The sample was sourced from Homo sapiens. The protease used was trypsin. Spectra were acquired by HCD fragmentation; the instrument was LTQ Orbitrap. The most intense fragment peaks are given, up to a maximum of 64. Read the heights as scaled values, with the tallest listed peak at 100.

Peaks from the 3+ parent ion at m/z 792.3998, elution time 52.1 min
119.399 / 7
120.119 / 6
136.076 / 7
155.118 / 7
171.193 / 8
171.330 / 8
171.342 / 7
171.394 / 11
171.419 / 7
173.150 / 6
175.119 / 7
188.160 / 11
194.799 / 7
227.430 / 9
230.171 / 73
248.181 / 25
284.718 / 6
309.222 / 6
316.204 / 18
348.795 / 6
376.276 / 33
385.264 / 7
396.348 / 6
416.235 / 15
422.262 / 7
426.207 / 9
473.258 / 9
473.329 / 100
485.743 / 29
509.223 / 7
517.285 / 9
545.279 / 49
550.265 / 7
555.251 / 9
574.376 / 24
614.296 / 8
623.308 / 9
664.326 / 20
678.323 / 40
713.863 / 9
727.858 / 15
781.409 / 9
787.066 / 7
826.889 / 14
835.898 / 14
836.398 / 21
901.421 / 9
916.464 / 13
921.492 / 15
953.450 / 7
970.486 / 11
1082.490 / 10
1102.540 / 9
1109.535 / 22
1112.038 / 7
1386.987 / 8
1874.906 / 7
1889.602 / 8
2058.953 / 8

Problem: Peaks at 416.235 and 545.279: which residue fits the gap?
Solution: The residue matching the gap of 129.044 is glutamate (E), residue mass 129.043.

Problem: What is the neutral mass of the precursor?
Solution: 2374.178 Da, where the mass equals 3 times (m/z − 1.00728).

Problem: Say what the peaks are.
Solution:
* 376.276 = y1
* 473.329 = y2
* 574.376 = y3
* 921.492 = y6
* 416.235 = b2
* 545.279 = b3
* 970.486 = b7
* 485.743 = b7++
* 550.265 = b8++
* 614.296 = b9++
* 678.323 = b10++
* 727.858 = b11++
* 835.898 = b13++
* 901.421 = b14++
* 781.409 = b5-NH3
* 953.450 = b7-NH3
* 1082.490 = b8-NH3
* 826.889 = b13-H2O++
* 517.285 = a3
* 426.207 = int(PRGD)
* 555.251 = int(PRGDE)
* 230.171 = tag ion
* 836.398 = b13++ isotope

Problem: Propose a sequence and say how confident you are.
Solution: (+229.16)-GEEPRGDEQQVESMTPK(+229.16)
ID confidence: high
Close rivals: none